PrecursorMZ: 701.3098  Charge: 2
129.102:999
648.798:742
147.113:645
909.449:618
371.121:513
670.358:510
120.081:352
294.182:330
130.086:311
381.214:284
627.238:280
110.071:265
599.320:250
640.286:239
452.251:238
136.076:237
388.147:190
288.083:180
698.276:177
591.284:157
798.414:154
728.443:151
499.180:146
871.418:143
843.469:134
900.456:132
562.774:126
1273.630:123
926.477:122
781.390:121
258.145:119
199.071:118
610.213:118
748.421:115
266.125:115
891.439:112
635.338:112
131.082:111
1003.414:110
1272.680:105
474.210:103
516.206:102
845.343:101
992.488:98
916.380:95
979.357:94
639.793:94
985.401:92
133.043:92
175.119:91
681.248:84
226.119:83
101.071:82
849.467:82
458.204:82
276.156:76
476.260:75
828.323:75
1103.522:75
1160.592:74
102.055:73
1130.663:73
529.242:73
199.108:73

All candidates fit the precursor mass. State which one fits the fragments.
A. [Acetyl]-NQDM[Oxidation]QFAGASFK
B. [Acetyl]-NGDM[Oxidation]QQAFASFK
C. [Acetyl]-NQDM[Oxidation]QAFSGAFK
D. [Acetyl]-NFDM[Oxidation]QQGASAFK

[Acetyl]-NGDM[Oxidation]QQAFASFK, candidate B.

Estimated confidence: 99%
Identified fragments:
imm Q 101.07
imm F 120.08
y1-H2O 129.10
y1-NH3 130.09
y1 147.11
y2 294.18
y3 381.21
y4 452.25
y5 599.32
y6 670.36
y7-NH3 781.39
y7 798.41
y8-NH3 909.45
y8 926.48